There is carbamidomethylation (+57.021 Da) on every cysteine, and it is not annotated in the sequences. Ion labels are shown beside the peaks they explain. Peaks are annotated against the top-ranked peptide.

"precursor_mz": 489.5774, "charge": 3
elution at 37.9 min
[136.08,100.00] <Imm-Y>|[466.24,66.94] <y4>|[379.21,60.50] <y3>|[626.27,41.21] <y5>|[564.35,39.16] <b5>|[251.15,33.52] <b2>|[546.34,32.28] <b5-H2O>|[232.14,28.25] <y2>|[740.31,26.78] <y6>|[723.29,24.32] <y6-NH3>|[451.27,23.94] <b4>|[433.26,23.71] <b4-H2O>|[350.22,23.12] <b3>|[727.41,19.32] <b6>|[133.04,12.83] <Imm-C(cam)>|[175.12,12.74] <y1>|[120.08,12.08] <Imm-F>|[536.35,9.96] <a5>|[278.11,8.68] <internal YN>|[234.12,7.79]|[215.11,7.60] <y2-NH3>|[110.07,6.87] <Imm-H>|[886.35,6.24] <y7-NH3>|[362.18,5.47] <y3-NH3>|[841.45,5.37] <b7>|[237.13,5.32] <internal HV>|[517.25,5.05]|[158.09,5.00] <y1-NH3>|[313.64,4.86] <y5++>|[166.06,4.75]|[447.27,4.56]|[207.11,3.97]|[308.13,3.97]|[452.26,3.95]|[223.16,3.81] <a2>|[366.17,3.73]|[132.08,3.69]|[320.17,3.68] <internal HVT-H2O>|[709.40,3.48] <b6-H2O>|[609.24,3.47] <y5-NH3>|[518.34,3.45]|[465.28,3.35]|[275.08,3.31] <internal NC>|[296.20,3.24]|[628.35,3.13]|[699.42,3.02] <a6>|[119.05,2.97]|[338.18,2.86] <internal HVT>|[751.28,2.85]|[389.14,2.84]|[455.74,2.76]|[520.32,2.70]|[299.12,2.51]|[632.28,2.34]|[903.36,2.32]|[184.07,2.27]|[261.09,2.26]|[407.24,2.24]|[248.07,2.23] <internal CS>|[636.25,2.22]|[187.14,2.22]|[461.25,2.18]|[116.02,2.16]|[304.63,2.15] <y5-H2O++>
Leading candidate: LHVTLYNCSFGR 99%
Molecular formula: C65H99N19O18S | Calculated mass: 1465.7136 Da | Mass error: -2.2 ppm | Order not shown by the fragments: L1-H2

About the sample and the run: Experimental condition: run type: standard. Note that fragmentation was by HCD. These are synthetic peptides, not a digest.